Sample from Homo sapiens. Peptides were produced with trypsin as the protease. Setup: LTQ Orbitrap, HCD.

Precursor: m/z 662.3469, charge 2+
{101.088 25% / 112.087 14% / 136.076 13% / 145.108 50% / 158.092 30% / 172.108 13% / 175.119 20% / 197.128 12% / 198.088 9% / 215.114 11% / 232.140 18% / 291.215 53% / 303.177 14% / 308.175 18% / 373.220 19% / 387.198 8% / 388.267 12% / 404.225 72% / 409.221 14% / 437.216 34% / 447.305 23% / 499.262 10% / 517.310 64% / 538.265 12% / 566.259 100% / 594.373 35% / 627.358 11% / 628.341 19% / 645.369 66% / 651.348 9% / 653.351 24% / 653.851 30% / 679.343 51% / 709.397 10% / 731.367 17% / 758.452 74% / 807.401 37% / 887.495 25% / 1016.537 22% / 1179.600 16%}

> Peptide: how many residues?
10 residues long.

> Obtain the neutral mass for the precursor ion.
The neutral mass is 1322.679 Da, from (m/z − 1.00728) × 2.

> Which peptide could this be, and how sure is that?
[iTRAQ4plex]-YEELQITAGR
Estimated confidence: fairly confident

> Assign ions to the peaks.
- imm R-NH3, 112.09
- imm Y, 136.08
- intact tag, 145.11
- y1-NH3, 158.09
- y1, 175.12
- y2-NH3, 215.11
- y2, 232.14
- y3, 303.18
- b1, 308.18
- y4-NH3, 387.20
- y4, 404.23
- a2, 409.22
- b2, 437.22
- y5, 517.31
- a3, 538.27
- b3, 566.26
- y6-H2O, 627.36
- y6-NH3, 628.34
- y6, 645.37
- a4, 651.35
- precursor-H2O 2+, 653.35
- precursor-H2O 2+ 13C, 653.85
- b4, 679.34
- y7, 758.45
- b5, 807.40
- y8, 887.50
- y9, 1016.54